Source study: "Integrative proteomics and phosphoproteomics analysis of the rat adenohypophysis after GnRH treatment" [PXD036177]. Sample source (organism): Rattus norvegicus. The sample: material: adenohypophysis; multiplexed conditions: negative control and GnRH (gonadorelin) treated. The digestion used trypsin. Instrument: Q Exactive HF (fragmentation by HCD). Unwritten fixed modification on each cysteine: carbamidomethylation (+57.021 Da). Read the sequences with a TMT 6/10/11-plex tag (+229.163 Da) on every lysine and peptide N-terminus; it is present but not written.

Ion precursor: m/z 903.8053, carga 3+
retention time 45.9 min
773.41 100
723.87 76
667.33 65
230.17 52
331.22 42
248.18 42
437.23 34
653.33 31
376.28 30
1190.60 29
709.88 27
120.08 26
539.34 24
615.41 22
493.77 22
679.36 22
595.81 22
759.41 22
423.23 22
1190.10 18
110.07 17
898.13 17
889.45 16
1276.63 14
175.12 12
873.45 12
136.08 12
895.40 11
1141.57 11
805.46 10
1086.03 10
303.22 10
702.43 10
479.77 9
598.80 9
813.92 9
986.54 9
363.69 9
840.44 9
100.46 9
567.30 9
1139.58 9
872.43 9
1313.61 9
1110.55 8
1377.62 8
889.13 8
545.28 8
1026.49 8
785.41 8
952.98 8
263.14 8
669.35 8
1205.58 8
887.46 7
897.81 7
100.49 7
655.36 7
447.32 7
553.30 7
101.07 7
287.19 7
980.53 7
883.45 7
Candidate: TPYTIMFGPDKCGEDYK
Chance of being right: 0.99
Also possible: n/a
Formula: C114[13C]12H192N23[15N]3O35S2; Explained intensity: 32%; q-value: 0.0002; Protein: Calnexin (Canx, P35565); Location: 184-200; Observed mass: 2708.394 Da
Labelled peaks:
230.17  tag ion
331.22  b1+
376.28  y1+
1190.60  y16++ isotope
120.08  F immonium
539.34  y2+
679.36  y7++
1190.10  y16++
898.13  p-NH3+++
136.08  Y immonium
1141.57  y15++
805.46  b5+
1086.03  b15++
303.22  a1+
813.92  y10++
840.44  y5+
785.41  y9++
952.98  y12++
887.46  y11++
897.81  p-H2O+++